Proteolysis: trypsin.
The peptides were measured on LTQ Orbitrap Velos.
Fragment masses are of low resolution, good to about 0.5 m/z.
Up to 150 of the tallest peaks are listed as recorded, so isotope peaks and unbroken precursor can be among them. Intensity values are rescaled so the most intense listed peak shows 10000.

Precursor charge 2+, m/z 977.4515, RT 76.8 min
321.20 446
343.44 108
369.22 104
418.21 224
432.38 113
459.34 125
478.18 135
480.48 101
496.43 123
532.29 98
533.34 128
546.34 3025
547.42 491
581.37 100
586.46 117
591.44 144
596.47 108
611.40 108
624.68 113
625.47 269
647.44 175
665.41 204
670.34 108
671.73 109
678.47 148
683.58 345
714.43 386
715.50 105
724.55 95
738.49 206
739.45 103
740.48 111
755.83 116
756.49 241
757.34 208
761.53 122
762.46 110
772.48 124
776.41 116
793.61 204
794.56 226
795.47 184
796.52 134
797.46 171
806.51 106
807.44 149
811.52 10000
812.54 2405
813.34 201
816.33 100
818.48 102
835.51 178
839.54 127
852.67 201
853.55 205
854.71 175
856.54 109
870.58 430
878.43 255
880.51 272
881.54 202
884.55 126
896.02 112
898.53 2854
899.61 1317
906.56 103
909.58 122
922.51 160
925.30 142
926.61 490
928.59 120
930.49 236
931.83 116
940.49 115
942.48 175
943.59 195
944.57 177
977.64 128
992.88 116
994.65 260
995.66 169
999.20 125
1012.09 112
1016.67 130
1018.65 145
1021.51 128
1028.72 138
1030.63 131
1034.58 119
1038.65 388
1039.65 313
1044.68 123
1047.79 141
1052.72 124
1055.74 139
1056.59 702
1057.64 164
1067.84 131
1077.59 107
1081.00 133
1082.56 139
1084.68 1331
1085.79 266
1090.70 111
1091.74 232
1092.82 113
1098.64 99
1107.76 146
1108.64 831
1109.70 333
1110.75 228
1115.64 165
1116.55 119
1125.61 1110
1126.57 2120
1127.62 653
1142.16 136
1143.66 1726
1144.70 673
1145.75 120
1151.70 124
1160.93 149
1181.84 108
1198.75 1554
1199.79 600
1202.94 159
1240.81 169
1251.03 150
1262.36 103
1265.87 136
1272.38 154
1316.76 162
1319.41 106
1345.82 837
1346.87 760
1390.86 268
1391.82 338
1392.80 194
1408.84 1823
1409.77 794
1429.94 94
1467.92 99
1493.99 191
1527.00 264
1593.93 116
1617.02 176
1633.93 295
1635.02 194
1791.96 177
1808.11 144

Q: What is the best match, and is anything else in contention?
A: ISC[Carbamidomethyl]TFFNWSPPAPQC[Propionamide]K
How sure: strong, 90%
Next best: nothing close

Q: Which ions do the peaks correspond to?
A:
321.20 → y2 +C[Propionamide]K
546.34 → y4 +PQ
714.43 → y6 +PA
811.52 → y7 +P
898.53 → y8 +S
1084.68 → y9 +W
1198.75 → y10 +N
1345.82 → y11 +F
756.49 → b6
870.58 → b7 +N
1056.59 → b8 +W
1143.66 → b9 +S
1408.84 → b12 +PPA
1633.93 → b14 +PQ
793.61 → y7-H2O
794.56 → y7-NH3
880.51 → y8-H2O
738.49 → b6-H2O
852.67 → b7-H2O
853.55 → b7-NH3
1038.65 → b8-H2O
1125.61 → b9-H2O
1126.57 → b9-NH3
1390.86 → b12-H2O
1391.82 → b12-NH3
547.42 → y4 isotope
715.50 → y6 isotope
739.45 → b6-H2O isotope
812.54 → y7 isotope
899.61 → y8 isotope
1057.64 → b8 isotope
1085.79 → y9 isotope
1127.62 → b9-NH3 isotope
1144.70 → b9 isotope
1199.79 → y10 isotope
1346.87 → y11 isotope
1392.80 → b12-NH3 isotope
1409.77 → b12 isotope
1635.02 → b14 isotope

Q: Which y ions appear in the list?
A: y2, y4, y6, y7, y8, y9, y10 and y11.

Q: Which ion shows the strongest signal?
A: For m/z 811.52, the assignment is y7: the last 7 residues (PPAPQCK), charge 1+.

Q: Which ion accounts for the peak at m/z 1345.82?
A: The ion y11 gives the peak at m/z 1345.82; it corresponds to the last 11 residues (FNWSPPAPQCK), charge 1+.